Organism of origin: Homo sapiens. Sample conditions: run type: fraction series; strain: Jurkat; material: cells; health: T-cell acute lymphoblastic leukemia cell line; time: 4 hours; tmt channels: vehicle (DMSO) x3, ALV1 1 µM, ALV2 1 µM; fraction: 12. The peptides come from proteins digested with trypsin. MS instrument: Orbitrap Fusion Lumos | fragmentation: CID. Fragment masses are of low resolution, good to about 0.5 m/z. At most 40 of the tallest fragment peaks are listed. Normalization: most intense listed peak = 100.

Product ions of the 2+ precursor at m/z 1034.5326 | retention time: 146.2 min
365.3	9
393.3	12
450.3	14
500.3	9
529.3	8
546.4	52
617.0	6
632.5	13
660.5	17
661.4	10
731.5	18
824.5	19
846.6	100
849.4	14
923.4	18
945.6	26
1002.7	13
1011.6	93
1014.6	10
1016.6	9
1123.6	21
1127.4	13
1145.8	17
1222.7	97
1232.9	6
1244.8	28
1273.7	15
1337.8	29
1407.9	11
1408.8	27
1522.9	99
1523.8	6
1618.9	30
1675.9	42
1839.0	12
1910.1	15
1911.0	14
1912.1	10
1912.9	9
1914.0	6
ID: (tmt)-YGPIADVSIVYDQQS(fo)R
Confidence: highly likely
Modified residues: a TMT 6/10/11-plex tag on the N-terminus and formylation on S15 | Formula: C89[13C]4H143N22[15N]O30 | Theoretical neutral mass: 2067.0476 Da | Matched intensity: 74% | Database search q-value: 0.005 | Organism: Homo sapiens | Neutral mass: 2067.051 Da | Order not fixed by the main ion series: P3-I4, S8-I9, Q13-R16
Matched peaks: {"365.3": "a1+", "393.3": "b1+", "450.3": "b2+", "546.4": "y4+", "632.5": "a4+", "660.5": "b4+", "661.4": "y5+", "731.5": "b5+", "824.5": "y6+", "846.6": "b6+", "923.4": "y7+", "945.6": "b7+", "1014.6": "b8-H2O+", "1123.6": "y9+", "1145.8": "b9+", "1222.7": "y10+", "1244.8": "b10+", "1337.8": "y11+", "1407.9": "b11+", "1408.8": "y12+", "1522.9": "b12+", "1523.8": "b12+ M+1", "1618.9": "y14+", "1675.9": "y15+"}